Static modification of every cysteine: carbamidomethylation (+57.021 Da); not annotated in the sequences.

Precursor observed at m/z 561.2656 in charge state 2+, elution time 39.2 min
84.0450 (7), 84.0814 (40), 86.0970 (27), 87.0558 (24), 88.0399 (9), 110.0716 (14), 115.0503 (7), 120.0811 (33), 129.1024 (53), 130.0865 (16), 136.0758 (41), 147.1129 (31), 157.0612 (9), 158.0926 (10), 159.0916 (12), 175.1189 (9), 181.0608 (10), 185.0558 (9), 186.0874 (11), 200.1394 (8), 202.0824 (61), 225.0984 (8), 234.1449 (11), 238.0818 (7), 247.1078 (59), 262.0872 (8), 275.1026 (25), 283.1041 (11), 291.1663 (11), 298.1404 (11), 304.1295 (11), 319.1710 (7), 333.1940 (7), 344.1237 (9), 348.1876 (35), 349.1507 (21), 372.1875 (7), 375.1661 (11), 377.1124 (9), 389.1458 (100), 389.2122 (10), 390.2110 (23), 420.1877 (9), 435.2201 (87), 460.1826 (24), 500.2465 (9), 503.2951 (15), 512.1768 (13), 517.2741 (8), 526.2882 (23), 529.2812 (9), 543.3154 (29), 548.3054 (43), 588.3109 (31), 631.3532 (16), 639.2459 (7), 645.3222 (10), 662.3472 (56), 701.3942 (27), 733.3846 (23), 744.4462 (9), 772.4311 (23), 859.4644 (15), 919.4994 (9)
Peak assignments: 389.1458 is b3, 435.2201 is y5, 247.1078 is a2, 662.3472 is y7, 129.1024 is y1-18, 548.3054 is y6, 136.0758 is imm(Y), 84.0814 is imm(K-17), 348.1876 is y4, 147.1129 is y1, 86.0970 is imm(L/I), 275.1026 is b2, 87.0558 is imm(N), 460.1826 is b4, 733.3846 is y8, 130.0865 is y1-17, 234.1449 is y2, 186.0874 is int NA, 291.1663 is y3, 645.3222 is y7-17, 158.0926 is int NA-28, 372.1875 is int NISG, 84.0450 is a1, 115.0503 is int GG
Suggested sequence: [Gln->pyro-Glu]-QYNANISGGSK
Assignment confidence: 0.99
Formula: C47H72N14O18; Monoisotopic mass: 1120.5149 Da; Error: +1.6 ppm; From protein: Outer membrane protein (PBR_0606, D8DZK0); Residues: 289-299; Residues whose order the peaks leave open: Q1-Y2
Probable second peptide in the scan: SNFALAQNQK, charge 2, m/z 560.79; its peaks: 202.0824 is b2, 349.1507 is b3, 389.2122 is y3, 420.1877 is b4, 517.2741 is y4, 588.3109 is y5, 701.3942 is y6, 772.4311 is y7, 919.4994 is y8

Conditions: Source species: Segatella baroniae B14. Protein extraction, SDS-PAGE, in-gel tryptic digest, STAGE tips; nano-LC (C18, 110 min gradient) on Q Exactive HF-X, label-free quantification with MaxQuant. Experimental condition: strain: B14; material: cells; medium: M2-B. Protease for the digest: trypsin. Precursors were fragmented using HCD.